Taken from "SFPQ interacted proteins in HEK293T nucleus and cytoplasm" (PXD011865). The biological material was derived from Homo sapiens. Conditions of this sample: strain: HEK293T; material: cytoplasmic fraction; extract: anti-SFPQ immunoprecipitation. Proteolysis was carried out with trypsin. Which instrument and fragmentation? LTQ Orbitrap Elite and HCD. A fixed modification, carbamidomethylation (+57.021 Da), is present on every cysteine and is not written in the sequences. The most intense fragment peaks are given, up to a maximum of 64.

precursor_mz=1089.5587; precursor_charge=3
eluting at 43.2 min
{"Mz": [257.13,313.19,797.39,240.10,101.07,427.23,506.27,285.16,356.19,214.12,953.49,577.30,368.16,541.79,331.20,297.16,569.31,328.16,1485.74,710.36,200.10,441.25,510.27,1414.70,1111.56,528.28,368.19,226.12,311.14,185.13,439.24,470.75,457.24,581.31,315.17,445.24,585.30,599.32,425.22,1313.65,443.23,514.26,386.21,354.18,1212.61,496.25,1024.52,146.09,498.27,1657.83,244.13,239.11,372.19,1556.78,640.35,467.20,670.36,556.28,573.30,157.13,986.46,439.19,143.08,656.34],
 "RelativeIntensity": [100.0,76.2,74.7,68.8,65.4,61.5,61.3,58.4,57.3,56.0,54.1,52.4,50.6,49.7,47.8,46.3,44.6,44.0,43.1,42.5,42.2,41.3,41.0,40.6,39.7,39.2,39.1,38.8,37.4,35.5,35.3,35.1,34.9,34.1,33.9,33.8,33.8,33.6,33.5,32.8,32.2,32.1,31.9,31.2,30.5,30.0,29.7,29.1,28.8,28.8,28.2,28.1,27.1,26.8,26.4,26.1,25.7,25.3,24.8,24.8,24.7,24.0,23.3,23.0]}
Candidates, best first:
1. LAQQQASAAAAAAAATAAATAATTTSAGVSHQNPSK | 99%
Modified residues: none
Precursor mass error: +7.8 ppm
Measured neutral mass: 3265.654 Da
Order taken from the database: L1-A2, S7-A19, G28-V29, P34-K36
Fragment ions: imm(Q) (101.07), a2 (157.13), b2 (185.13), y4-H2O 2+ (214.12), int AAT-H2O (226.12), int AAT (244.13), int AAAA (285.16), b3 (313.19), int AAAT (315.17), int AQQ (328.16), y3 (331.20), y4-H2O (427.23), b4 (441.25), y4 (445.24), int SHQN (467.20), y11 2+ (556.28), b5 (569.31), y5 (573.30), b6 (640.35), y6 (710.36), y7 (797.39), y9 (953.49), y10 (1024.52), y11 (1111.56), y12 (1212.61), y13 (1313.65), y14 (1414.70), y15 (1485.74), y16 (1556.78), y17 (1657.83)